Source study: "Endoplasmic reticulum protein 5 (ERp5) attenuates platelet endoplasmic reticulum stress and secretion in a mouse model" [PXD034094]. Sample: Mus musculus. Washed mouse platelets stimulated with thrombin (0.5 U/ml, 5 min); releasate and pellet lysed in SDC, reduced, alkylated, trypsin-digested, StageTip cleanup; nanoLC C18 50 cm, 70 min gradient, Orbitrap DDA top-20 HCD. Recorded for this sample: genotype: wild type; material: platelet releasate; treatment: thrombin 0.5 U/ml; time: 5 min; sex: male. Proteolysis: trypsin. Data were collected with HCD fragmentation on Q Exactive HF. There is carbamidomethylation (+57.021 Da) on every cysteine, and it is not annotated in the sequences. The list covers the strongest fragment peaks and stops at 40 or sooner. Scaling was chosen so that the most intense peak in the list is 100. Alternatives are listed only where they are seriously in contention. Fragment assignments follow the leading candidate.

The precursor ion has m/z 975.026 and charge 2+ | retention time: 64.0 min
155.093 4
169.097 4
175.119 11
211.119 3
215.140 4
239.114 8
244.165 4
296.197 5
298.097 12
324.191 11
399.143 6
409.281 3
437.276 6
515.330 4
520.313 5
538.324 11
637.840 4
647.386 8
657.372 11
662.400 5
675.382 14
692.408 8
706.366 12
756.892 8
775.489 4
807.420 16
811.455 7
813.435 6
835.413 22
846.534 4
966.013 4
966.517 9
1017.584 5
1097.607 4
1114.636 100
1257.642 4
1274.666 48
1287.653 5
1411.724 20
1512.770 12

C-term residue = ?
The residue is arginine (R).

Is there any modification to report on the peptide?
Yes; cyclisation to pyroglutamate on the N-terminus.

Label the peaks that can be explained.
175.119: y1+ +R; 515.330: y4+ +NLL; 662.400: y5+ +F; 775.489: y6+ +L; 1017.584: y9+ +GNA; 1114.636: y10+ +P; 1274.666: y11+ +C; 637.840: y11++; 1411.724: y12+ +H; 706.366: y12++; 1512.770: y13+ +T; 756.892: y13++; 813.435: y14++ +L; 324.191: b3+ +[Gln->pyro-Glu]-QLV; 437.276: b4+ +L; 538.324: b5+ +T; 675.382: b6+ +H; 835.413: b7+ +C; 1287.653: b12+; 1097.607: y10-NH3+; 1257.642: y11-NH3+; 520.313: b5-H2O+; 657.372: b6-H2O+; 296.197: a3+; 409.281: a4+; 647.386: a6+; 807.420: a7+; 966.013: p-H2O++; 966.517: p-NH3++; 211.119: TH-CO internal; 215.140: LT internal; 239.114: TH internal; 298.097: HC internal; 399.143: THC internal

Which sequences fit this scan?
[Gln->pyro-Glu]-QLVLTHCPGNALFNLLR
ID confidence: 0.99

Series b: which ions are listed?
b3, b4, b5, b6, b7 and b12.

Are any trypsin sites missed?
No, none.